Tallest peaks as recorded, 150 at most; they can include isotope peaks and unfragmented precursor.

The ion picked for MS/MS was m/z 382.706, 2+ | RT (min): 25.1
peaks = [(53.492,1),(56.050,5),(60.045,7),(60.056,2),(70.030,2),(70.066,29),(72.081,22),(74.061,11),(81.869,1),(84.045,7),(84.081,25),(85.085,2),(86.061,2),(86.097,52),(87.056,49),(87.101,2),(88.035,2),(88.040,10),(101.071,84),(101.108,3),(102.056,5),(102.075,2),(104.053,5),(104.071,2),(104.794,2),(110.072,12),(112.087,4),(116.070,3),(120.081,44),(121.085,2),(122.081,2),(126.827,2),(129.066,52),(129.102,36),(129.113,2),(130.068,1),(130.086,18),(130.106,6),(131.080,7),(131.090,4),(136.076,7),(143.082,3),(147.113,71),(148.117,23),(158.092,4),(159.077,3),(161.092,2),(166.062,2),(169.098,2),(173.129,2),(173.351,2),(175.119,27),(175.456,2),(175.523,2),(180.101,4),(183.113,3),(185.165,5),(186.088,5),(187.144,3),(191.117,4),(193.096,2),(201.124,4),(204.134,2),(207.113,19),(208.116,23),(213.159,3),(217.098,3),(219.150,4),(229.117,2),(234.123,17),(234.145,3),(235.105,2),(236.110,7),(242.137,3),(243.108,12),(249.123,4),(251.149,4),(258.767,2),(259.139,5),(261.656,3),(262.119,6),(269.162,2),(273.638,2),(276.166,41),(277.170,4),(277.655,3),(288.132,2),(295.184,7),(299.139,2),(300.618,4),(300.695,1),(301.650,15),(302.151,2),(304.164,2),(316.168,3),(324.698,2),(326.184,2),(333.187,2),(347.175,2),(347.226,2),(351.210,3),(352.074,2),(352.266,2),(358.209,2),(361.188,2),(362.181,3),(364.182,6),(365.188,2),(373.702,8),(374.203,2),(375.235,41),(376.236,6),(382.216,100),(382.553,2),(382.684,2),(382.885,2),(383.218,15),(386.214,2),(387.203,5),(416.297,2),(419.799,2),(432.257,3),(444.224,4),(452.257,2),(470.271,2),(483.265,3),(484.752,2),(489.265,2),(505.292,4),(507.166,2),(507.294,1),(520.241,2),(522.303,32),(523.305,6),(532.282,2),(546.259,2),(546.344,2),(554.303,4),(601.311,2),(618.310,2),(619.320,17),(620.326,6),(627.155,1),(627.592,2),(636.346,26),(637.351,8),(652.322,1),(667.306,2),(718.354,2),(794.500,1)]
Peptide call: GANFVTR - 90%
PTMs: none
Chemical formula: C33H53N11O10
Calculated monoisotopic mass: 763.3977 Da
Explained intensity: 44%
Protein's organism: Homo sapiens
Measured neutral mass: 763.397 Da
Residues the ladder does not order: G1-A2
Interpreted peaks: 72.081 [immonium V], 74.061 [immonium T], 87.056 [immonium N], 101.071 [a2], 102.075 [a2 iso1], 112.087 [immonium R-17], 120.081 [immonium F], 121.085 [immonium F iso1], 129.066 [b2], 129.113 [immonium R], 130.068 [b2 iso1], 158.092 [y1-17], 173.129 [int. VT-28], 175.119 [y1], 183.113 [int. VT-18], 186.088 [int. AN], 201.124 [int. VT], 234.123 [int. NF-28], 243.108 [b3], 259.139 [y2-17], 261.656 [y4^2], 262.119 [int. NF], 276.166 [y2], 277.170 [y2 iso1], 358.209 [y3-17], 361.188 [int. NFV], 373.702 [precursor-18^2], 374.203 [precursor-18^2 iso1], 375.235 [y3], 376.236 [y3 iso1], 522.303 [y4], 523.305 [y4 iso1], 619.320 [y5-17], 620.326 [y5-17 iso1], 636.346 [y5], 637.351 [y5 iso1]

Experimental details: Species sampled: Homo sapiens. The protease here was trypsin. Fragmentation was carried out by HCD, with Q Exactive HF-X as the instrument.